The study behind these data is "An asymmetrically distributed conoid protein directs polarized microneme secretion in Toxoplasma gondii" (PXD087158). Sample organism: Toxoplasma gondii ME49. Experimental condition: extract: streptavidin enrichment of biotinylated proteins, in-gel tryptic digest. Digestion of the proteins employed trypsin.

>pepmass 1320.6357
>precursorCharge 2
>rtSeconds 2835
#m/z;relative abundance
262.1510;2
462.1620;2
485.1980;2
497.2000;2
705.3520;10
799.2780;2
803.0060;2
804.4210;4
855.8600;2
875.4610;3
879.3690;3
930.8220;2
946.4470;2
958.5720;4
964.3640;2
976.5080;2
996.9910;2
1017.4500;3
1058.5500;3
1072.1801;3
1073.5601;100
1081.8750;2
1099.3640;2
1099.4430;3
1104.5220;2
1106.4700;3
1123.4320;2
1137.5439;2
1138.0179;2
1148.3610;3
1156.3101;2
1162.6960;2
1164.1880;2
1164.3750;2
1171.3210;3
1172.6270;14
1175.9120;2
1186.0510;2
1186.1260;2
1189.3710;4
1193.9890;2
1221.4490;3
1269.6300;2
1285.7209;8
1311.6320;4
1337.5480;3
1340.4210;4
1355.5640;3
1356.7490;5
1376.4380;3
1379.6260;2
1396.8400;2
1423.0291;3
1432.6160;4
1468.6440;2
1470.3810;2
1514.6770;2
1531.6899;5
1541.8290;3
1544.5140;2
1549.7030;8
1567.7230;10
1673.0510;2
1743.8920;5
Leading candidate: TSSSTSASSTSDANALVPTAVGSEAVSR
Certainty: 90%
PTMs: none
Precursor mass error: +1.8 ppm
Explained intensity: 64%
Backbone bonds with an ion: 11 of 27
Protein match: AP2 domain transcription factor AP2XI-2 (AP2XI2, A0A125YJB8)
Location: 107-134
Protein's organism: Toxoplasma gondii
Marked peaks: [(1073.56, "y11"), (1172.63, "y12"), (1567.72, "b17"), (705.35, "y7"), (1285.72, "y13"), (1549.70, "b17-H2O"), (1356.75, "y14"), (1743.89, "y18"), (804.42, "y8"), (1311.63, "precursor-H2O++"), (879.37, "b10-H2O"), (1337.55, "b15-H2O"), (875.46, "y9"), (1355.56, "b15"), (1541.83, "y16"), (1099.44, "b12"), (262.15, "y2"), (976.51, "y10"), (1468.64, "b16")]